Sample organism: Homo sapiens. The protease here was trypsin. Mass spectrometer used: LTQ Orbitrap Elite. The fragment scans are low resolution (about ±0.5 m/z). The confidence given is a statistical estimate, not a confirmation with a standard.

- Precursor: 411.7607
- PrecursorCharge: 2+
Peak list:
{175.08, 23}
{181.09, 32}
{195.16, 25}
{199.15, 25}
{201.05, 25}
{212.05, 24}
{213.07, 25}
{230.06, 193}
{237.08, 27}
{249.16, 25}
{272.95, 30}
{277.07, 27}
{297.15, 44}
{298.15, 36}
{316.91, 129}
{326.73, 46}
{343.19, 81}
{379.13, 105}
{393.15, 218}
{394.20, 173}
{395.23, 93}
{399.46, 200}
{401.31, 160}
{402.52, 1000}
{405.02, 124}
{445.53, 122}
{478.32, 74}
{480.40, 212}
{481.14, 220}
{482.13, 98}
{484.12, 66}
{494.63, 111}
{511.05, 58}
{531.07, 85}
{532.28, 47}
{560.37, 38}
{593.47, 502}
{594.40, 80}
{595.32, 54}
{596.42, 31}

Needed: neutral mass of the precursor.
M = (m/z − 1.00728) × 2 = 821.507 Da.

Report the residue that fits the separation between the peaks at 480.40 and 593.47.
The interval measures 113.07 and matches leucine or isoleucine (L/I), residue mass 113.08.

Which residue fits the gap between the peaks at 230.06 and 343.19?
Gap of 113.13 observed, consistent with residue mass 113.08 for leucine or isoleucine (L/I).

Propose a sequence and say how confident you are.
  TQISLVR[+6.0201] (confidence 95%)

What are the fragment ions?
181.09 [y1]; 212.05 [b2-H2O]; 213.07 [b2-NH3]; 230.06 [b2]; 343.19 [b3]; 393.15 [y3]; 402.52 [p-H2O(2+)]; 480.40 [y4]; 593.47 [y5]; 594.40 [y5 13C]

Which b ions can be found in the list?
b2 and b3.

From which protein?
DNA-directed RNA polymerase II subunit RPB2 (POLR2B, P30876), residues 1144 to 1150.